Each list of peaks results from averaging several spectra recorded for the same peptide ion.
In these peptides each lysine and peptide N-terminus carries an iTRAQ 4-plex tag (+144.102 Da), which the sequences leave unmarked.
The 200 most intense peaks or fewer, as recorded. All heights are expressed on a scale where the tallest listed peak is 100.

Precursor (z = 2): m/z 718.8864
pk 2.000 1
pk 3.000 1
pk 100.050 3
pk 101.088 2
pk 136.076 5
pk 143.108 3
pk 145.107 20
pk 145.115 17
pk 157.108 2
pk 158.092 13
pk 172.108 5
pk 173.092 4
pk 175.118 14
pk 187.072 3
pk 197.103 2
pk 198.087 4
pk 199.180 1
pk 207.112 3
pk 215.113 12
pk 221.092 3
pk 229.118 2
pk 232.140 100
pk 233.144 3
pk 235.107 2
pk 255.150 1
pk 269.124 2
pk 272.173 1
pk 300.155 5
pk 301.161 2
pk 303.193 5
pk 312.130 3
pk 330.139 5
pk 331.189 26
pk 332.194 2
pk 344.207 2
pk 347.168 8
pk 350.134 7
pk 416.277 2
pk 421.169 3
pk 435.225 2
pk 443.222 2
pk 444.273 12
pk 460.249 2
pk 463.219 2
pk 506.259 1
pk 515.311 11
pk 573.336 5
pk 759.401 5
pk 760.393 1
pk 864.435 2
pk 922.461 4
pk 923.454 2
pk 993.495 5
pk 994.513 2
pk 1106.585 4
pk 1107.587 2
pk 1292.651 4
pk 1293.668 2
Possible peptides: {"WLAYGEIIN(deam)GR": "near certain"}
Chemical formula: C64[13C]3H101N16[15N]O18 | Theoretical neutral mass: 1435.7581 Da | Intensity explained: 84% | Bond coverage: 9 of 10 | Residues the ladder does not order: G5-E6
Fragment assignments: 136.076 is immonium Y; 145.107 is cleaved tag; 157.108 is y1-H2O; 158.092 is y1-NH3; 175.118 is y1; 187.072 is GE internal; 207.112 is AY-CO internal; 215.113 is y2-NH3; 221.092 is YG internal; 229.118 is IN(deam) internal; 232.140 is y2; 233.144 is y2 isotope; 235.107 is AY internal; 300.155 is GEI internal; 301.161 is GEI internal isotope; 303.193 is a1; 330.139 is y3-NH3; 331.189 is b1; 332.194 is b1 isotope; 347.168 is y3; 350.134 is YGE internal; 416.277 is a2; 421.169 is AYGE internal; 443.222 is y4-NH3; 444.273 is b2; 460.249 is y4; 463.219 is YGEI internal; 515.311 is b3; 573.336 is y5; 759.401 is y7; 760.393 is y7 isotope; 864.435 is b6; 922.461 is y8; 923.454 is y8 isotope; 993.495 is y9; 994.513 is y9 isotope; 1106.585 is y10; 1107.587 is y10 isotope

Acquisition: In terms of species, the sample is from Arabidopsis thaliana. How were the ions fragmented? By HCD.